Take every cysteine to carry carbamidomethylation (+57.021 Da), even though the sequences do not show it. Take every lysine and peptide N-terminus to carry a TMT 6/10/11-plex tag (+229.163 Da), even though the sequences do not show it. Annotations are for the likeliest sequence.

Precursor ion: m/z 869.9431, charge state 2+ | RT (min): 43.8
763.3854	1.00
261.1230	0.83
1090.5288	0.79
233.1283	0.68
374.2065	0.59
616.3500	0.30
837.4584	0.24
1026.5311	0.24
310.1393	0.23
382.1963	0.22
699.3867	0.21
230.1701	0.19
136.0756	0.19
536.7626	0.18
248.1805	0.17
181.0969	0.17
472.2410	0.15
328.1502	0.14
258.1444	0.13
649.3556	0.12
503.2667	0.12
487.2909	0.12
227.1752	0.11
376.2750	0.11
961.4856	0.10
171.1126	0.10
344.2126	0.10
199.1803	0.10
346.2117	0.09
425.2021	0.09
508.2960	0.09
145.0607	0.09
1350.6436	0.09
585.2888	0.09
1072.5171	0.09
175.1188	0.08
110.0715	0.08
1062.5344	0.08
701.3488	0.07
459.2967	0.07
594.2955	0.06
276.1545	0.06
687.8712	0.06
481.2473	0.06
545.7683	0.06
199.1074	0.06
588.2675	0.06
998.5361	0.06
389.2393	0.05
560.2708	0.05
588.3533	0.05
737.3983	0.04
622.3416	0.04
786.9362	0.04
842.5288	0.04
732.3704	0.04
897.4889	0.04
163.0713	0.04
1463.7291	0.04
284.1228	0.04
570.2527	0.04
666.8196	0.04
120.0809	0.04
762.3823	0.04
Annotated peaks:
y2	163.0713
y3	276.1545
y4	389.2393
y6	649.3556
b3	503.2667
b4	616.3500
b5	763.3854
b7	961.4856
b8	1090.5288
b10	1350.6436
b11	1463.7291
y2-H2O	145.0607
y3-H2O	258.1444
b5-CH4SO	699.3867
b7-CH4SO	897.4889
b8-CH4SO	1026.5311
b8-H2O	1072.5171
a4	588.3533
a8	1062.5344
internal PTE-H2O	310.1393
internal PTE	328.1502
internal PYL	374.2065
internal PTEP	425.2021
internal PYLL	487.2909
internal PTEPY	588.2675
internal PTEPYL	701.3488
Imm-Y	136.0756
intact tag	230.1701
Peptide: GSEIM[+15.9949]PTEPYLLGS
Confidence: 0.99
Modified residues: oxidation on M5 | Chemical formula: C74[13C]4H124N15[15N]O26S | Error: +1.1 ppm | Matched intensity: 54% | From protein: Adenylyl-sulfate reductase subunit alpha (DQK91_00230, A0A6P1ZPA3) | Residues: 404-417 | Peptide ends: one end was not made by the enzyme

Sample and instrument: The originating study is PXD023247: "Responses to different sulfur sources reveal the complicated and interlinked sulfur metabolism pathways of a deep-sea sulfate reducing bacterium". Sample origin: Oceanidesulfovibrio marinus. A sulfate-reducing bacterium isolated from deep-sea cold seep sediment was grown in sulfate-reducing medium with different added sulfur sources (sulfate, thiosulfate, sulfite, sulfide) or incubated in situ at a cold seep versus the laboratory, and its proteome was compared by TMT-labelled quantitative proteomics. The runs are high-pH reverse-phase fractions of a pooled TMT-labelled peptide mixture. Sample details: run type: fraction series; strain: CS1; material: cells. Protein digestion was performed with trypsin. For these measurements the instrument was Q Exactive Plus and fragmentation was done by HCD.